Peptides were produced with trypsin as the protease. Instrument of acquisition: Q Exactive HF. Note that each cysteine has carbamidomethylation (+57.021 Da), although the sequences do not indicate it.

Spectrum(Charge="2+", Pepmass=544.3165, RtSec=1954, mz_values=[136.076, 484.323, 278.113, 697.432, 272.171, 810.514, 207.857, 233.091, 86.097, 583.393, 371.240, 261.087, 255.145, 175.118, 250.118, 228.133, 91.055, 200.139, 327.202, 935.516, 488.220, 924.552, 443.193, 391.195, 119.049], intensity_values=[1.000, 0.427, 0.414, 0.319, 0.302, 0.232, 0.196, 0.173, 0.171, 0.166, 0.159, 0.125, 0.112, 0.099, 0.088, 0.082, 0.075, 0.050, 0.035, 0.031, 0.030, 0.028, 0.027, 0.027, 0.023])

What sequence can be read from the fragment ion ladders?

The precursor has m/z 544.3165 and charge 2+, which gives a neutral mass of 1086.618 Da.

y series, reading in from the C-terminus, initial value water plus a proton (19.018):
y1 175.118: +156.100 = R
y2 272.171: +97.053 = P
y3 371.240: +99.069 = V
y4 484.323: +113.083 = L/I
y5 583.393: +99.070 = V
y6 697.432: +114.039 = N
y7 810.514: +113.082 = L/I
y8 924.552: +114.038 = N
The gap from the last y ion to the whole peptide (MH+) is 163.07, which corresponds to Y

From a start of one proton (1.007), the b ions read from the N-terminal end:
b2 278.113: +277.106 = possibly N + Y (order not shown)
b3 391.195: +113.082 = L/I

Sequence matched: YNLNVIVPR (theoretical mass 1086.619 Da). Note that the steps do not separate L from I.

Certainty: confident
Peak identities:
86.097 Imm-L/I
136.076 Imm-Y
175.118 y1
200.139 internal-NL-CO
228.133 internal-NL
250.118 a2
255.145 y2-NH3
261.087 b2-NH3
272.171 y2
278.113 b2
327.202 internal-LNV
371.240 y3
391.195 b3
484.323 y4
488.220 b4-NH3
583.393 y5
697.432 y6
810.514 y7
924.552 y8